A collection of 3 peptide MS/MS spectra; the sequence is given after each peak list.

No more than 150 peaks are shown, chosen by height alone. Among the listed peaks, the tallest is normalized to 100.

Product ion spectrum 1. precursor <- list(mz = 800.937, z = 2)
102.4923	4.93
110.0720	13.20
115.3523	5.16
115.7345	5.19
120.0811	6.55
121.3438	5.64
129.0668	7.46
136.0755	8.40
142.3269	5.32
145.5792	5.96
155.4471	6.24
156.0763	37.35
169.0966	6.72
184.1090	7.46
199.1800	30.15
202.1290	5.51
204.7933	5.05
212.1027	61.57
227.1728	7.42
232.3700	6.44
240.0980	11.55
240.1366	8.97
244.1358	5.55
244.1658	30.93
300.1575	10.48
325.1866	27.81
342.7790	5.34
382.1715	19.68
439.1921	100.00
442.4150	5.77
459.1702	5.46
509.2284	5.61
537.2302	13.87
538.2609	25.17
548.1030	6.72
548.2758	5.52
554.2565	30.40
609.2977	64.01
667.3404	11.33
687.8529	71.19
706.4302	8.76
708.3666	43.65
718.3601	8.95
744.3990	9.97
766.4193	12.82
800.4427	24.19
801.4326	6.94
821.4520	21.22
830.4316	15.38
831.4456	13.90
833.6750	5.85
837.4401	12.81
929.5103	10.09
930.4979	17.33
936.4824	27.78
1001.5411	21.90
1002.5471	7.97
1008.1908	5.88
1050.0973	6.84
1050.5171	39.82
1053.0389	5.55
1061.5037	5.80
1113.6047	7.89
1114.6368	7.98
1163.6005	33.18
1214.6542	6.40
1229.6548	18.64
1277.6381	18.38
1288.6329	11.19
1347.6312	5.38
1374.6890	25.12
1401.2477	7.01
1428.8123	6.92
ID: LLPNLNDIVAVGPEH
Estimated confidence: very strong, 99%
Other possibilities: none found
Mods: none
Calculated monoisotopic mass: 1599.8621 Da
Source protein: Serum paraoxonase/arylesterase 1 (PON1, P27169)
Organism: Homo sapiens
Order not fixed by the main ion series: P13-E14
Labelled peaks:
110.07  immonium H
156.08  y1
184.11  internal PN-CO
199.18  a2
212.10  internal PN
227.17  b2
325.19  internal LPN
382.17  y3
439.19  y4
538.26  y5
554.26  internal PNLND
609.30  y6
667.34  internal PNLNDI
687.85  y13 2+
708.37  y7
744.40  y14 2+
821.45  y8
936.48  y9
1050.52  y10
1163.60  y11
1277.64  y12
1374.69  y13

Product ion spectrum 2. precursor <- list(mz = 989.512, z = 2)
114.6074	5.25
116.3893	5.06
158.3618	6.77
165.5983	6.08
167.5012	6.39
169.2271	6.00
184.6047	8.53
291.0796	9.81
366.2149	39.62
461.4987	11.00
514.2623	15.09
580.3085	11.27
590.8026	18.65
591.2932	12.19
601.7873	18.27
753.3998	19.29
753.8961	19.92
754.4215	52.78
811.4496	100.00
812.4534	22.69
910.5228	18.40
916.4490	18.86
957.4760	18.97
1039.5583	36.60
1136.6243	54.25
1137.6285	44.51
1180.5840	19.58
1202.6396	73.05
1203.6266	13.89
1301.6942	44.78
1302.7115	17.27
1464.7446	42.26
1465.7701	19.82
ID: NLTNAYVYEVGPGPGGITR
Estimated confidence: strong, 90%
Other possibilities: none found
Mods: none
Calculated monoisotopic mass: 1976.9956 Da
Source protein: Dimethyladenosine transferase 1, mitochondrial (TFB1M, Q8WVM0)
Organism: Homo sapiens
Order not fixed by the main ion series: N1-A5, P12-R19
Labelled peaks:
514.26  b5
754.42  y8
811.45  y9
812.45  y9 isotope
910.52  y10
1039.56  y11
1202.64  y12
1301.69  y13
1464.74  y14

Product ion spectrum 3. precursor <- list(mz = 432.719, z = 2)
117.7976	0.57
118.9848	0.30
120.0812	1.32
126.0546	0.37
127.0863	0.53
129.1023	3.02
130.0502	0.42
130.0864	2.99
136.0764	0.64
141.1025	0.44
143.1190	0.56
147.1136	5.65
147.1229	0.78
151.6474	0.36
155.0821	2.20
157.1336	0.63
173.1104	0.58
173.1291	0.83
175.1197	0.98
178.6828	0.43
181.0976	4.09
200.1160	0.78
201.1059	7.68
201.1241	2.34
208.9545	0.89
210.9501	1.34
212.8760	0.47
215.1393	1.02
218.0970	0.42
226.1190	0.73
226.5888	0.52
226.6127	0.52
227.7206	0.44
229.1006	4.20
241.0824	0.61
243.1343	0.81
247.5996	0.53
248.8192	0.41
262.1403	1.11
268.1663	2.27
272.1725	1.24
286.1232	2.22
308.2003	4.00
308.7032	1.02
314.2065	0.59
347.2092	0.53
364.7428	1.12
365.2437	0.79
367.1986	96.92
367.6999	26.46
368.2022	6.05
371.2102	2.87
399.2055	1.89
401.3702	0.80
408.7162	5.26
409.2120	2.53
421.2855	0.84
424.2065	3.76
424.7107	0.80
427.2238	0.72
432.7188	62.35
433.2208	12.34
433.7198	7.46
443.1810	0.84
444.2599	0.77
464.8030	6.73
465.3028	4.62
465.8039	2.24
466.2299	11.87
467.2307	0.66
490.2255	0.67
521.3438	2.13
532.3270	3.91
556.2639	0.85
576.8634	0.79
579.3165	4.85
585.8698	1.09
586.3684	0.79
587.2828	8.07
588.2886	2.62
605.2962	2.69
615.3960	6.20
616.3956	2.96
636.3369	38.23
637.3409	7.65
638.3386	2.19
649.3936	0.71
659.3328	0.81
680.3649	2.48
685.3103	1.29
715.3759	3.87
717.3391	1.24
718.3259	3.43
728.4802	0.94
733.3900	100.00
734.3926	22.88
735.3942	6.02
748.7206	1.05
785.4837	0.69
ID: MPGLGFDK
Estimated confidence: very strong, 99%
Other possibilities: none found
Mods: none
Calculated monoisotopic mass: 863.4211 Da
Source protein: 5-formyltetrahydrofolate cyclo-ligase (MTHFS, P49914)
Organism: Homo sapiens
Order not fixed by the main ion series: none
Labelled peaks:
120.08  immonium F
127.09  internal PG-CO
129.10  y1-H2O
130.09  y1-NH3
147.11  y1
155.08  internal PG
201.11  a2
229.10  b2
262.14  y2
268.17  internal PGL
286.12  b3
367.20  y7 2+
367.70  y7 2+ isotope
368.20  y7 2+ 2nd isotope
371.21  a4
399.21  b4
409.21  y3
424.21  prec-NH3 2+
424.71  prec-NH3 2+ isotope
432.72  prec 2+
433.22  prec 2+ isotope
433.72  prec 2+ 2nd isotope
466.23  y4
467.23  y4 isotope
579.32  y5
587.28  internal PGLGFD
588.29  internal PGLGFD isotope
636.34  y6
637.34  y6 isotope
638.34  y6 2nd isotope
715.38  y7-H2O
718.33  b7
733.39  y7
734.39  y7 isotope
735.39  y7 2nd isotope

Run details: The specimen is from Homo sapiens. Ion dissociation was performed by HCD.